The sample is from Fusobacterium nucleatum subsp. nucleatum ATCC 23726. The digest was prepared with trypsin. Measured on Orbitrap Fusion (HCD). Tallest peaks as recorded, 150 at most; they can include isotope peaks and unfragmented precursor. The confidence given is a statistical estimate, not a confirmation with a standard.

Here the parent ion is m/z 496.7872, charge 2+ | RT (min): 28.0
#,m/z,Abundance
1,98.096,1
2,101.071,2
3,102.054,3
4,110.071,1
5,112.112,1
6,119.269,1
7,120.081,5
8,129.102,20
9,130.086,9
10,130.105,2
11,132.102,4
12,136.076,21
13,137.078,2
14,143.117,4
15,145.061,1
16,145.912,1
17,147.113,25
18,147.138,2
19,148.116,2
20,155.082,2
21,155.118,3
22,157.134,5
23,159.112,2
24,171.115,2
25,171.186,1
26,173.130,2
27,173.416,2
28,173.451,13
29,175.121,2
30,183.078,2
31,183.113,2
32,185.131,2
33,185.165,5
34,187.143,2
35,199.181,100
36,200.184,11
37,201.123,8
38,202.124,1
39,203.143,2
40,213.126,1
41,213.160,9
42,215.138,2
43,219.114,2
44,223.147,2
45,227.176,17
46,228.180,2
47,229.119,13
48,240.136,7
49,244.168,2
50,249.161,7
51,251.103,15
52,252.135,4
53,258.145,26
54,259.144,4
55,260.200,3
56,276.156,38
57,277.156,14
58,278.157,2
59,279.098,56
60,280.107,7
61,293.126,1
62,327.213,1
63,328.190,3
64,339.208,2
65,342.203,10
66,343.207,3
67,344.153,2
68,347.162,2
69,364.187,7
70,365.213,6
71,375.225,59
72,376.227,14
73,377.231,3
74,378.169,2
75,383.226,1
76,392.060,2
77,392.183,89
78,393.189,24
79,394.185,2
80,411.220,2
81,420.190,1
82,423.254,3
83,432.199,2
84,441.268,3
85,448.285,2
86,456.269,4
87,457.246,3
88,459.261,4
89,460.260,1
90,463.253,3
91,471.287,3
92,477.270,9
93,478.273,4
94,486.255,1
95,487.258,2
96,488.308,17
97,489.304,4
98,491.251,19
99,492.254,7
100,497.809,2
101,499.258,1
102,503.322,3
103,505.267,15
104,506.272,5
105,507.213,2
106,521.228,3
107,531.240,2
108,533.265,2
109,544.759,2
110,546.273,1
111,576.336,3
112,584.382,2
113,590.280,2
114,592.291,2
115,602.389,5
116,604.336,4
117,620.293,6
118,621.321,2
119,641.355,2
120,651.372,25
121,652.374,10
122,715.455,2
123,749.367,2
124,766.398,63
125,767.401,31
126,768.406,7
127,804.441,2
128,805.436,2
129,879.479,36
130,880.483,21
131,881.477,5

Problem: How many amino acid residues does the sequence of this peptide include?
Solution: Peptide length = 8 residues.

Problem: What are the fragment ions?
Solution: 147.113 y1+ +K, 276.156 y2+ +E, 375.225 y3+ +V, 488.308 y4+ +I, 651.372 y5+ +Y, 766.398 y6+ +D, 879.479 y7+ +L, 227.176 b2+ +IL, 342.203 b3+ +D, 505.267 b4+ +Y, 129.102 y1-H2O+, 130.086 y1-NH3+, 258.145 y2-H2O+, 471.287 y4-NH3+, 749.367 y6-NH3+, 487.258 b4-H2O+, 199.181 a2+, 477.270 a4+, 185.165 internal IV-CO, 201.123 internal LD-CO, 213.160 internal IV, 229.119 internal LD, 249.161 internal YI-CO, 251.103 internal DY-CO, 277.156 internal YI, 279.098 internal DY, 376.227 internal YIV, 392.183 internal LDY, 491.251 internal DYIV, 102.054 immonium E, 136.076 immonium Y, 130.105 y1-H2O+ iso1, 137.078 immonium Y iso1, 148.116 y1+ iso1, 200.184 a2+ iso1, 202.124 internal LD-CO iso1, 228.180 b2+ iso1, 278.157 internal YI iso1, 343.207 b3+ iso1, 377.231 internal YIV iso1, 393.189 internal LDY iso1, 478.273 a4+ iso1, 492.254 internal DYIV iso1, 506.272 b4+ iso1, 652.374 y5+ iso1, 767.401 y6+ iso1, 768.406 y6+ iso2, 880.483 y7+ iso1

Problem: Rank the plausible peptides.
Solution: ILDYIVEK
Confidence: 99%

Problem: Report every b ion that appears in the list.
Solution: b2, b3 and b4.